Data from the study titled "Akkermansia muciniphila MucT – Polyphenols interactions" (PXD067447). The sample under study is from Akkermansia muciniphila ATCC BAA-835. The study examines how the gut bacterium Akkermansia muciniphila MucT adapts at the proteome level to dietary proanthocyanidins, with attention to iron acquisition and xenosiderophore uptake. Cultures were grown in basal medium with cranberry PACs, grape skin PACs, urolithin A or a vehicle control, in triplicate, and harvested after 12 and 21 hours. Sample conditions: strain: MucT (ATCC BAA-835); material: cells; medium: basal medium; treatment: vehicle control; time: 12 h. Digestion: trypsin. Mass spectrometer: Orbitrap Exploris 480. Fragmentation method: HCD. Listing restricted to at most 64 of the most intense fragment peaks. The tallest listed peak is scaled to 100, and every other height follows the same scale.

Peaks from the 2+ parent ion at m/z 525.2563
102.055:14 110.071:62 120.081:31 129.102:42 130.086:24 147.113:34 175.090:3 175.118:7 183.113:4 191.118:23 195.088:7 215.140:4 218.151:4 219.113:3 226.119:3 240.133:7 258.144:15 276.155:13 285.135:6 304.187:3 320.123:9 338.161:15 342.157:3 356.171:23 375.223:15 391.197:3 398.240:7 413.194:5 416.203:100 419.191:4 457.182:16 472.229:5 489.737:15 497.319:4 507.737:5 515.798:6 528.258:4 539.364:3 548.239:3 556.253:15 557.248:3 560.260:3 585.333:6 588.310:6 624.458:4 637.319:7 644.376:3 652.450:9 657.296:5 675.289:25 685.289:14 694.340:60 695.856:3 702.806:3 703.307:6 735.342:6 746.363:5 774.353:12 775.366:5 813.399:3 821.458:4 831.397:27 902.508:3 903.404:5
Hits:
1. AFHGFDVEK (confident)
PTMs: none
Calculated monoisotopic mass: 1048.4978 Da
Intensity explained: 78%
Bond coverage: 8 of 8
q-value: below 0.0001
Precursor neutral mass: 1048.498 Da
Peak assignments:
102.055 14 imm. E
110.071 62 imm. H
120.081 31 imm. F
129.102 42 y1-H2O
130.086 24 y1-NH3
147.113 34 y1
175.090 3 ?
175.118 7 ?
183.113 4 ?
191.118 23 a2
195.088 7 internal HG
215.140 4 ?
218.151 4 ?
219.113 3 b2
226.119 3 ?
240.133 7 ?
258.144 15 y2-H2O
276.155 13 y2
285.135 6 internal FH
304.187 3 ?
320.123 9 internal GFD
338.161 15 b3-H2O
342.157 3 internal FHG
356.171 23 b3
375.223 15 y3
391.197 3 ?
398.240 7 ?
413.194 5 b4
416.203 100 y7++
419.191 4 internal GFDV
457.182 16 internal HGFD
472.229 5 ?
489.737 15 y8++
497.319 4 ?
507.737 5 ?
515.798 6 ?
528.258 4 ?
539.364 3 ?
548.239 3 ?
556.253 15 ?
557.248 3 ?
560.260 3 b5
585.333 6 ?
588.310 6 ?
624.458 4 ?
637.319 7 y5
644.376 3 ?
652.450 9 ?
657.296 5 ?
675.289 25 b6
685.289 14 ?
694.340 60 y6
695.856 3 ?
702.806 3 ?
703.307 6 ?
735.342 6 ?
746.363 5 a7
774.353 12 b7
775.366 5 ?
813.399 3 ?
821.458 4 ?
831.397 27 y7
902.508 3 ?
903.404 5 b8